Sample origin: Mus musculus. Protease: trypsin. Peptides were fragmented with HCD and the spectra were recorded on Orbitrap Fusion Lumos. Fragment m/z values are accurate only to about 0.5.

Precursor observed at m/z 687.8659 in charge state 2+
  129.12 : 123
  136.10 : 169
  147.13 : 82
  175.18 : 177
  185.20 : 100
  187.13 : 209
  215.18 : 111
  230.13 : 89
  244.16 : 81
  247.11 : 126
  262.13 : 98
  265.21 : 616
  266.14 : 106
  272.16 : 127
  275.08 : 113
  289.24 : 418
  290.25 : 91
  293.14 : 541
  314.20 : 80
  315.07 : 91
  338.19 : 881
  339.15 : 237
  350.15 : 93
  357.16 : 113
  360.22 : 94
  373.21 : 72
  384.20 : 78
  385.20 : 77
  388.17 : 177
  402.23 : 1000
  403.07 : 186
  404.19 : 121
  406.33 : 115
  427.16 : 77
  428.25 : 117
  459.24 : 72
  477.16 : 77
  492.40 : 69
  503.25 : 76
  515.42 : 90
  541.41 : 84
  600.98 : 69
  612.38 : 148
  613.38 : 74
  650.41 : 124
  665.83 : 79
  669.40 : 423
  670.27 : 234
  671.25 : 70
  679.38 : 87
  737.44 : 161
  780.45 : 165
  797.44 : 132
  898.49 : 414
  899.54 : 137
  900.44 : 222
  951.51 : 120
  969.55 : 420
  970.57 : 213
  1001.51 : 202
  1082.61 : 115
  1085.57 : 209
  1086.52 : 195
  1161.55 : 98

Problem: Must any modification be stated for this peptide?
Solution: No, none to report.

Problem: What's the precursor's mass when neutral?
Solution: Computed: 1373.717 Da. Method: (m/z − 1.00728) × 2.

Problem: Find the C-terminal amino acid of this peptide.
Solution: Lysine, K.

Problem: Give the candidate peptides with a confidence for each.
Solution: EYIATQGPLPGTK
Confidence: 99%
Alternative assignments: none close

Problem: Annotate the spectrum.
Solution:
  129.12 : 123 y1-H2O
  136.10 : 169 Imm-Y
  147.13 : 82 y1
  175.18 : 177 n/a
  185.20 : 100 n/a
  187.13 : 209 n/a
  215.18 : 111 n/a
  230.13 : 89 y2-H2O
  244.16 : 81 n/a
  247.11 : 126 n/a
  262.13 : 98 n/a
  265.21 : 616 a2
  266.14 : 106 n/a
  272.16 : 127 n/a
  275.08 : 113 b2-H2O
  289.24 : 418 n/a
  290.25 : 91 n/a
  293.14 : 541 b2
  314.20 : 80 n/a
  315.07 : 91 n/a
  338.19 : 881 n/a
  339.15 : 237 n/a
  350.15 : 93 n/a
  357.16 : 113 n/a
  360.22 : 94 n/a
  373.21 : 72 n/a
  384.20 : 78 y4-H2O
  385.20 : 77 n/a
  388.17 : 177 b3-H2O
  402.23 : 1000 y4
  403.07 : 186 y4 13C
  404.19 : 121 n/a
  406.33 : 115 b3
  427.16 : 77 n/a
  428.25 : 117 n/a
  459.24 : 72 b4-H2O
  477.16 : 77 b4
  492.40 : 69 n/a
  503.25 : 76 n/a
  515.42 : 90 y5
  541.41 : 84 n/a
  600.98 : 69 n/a
  612.38 : 148 y6
  613.38 : 74 y6 13C
  650.41 : 124 n/a
  665.83 : 79 n/a
  669.40 : 423 y7
  670.27 : 234 y7 13C
  671.25 : 70 n/a
  679.38 : 87 n/a
  737.44 : 161 n/a
  780.45 : 165 y8-NH3
  797.44 : 132 y8
  898.49 : 414 y9
  899.54 : 137 y9 13C
  900.44 : 222 n/a
  951.51 : 120 y10-H2O
  969.55 : 420 y10
  970.57 : 213 y10 13C
  1001.51 : 202 n/a
  1082.61 : 115 y11
  1085.57 : 209 n/a
  1086.52 : 195 n/a
  1161.55 : 98 n/a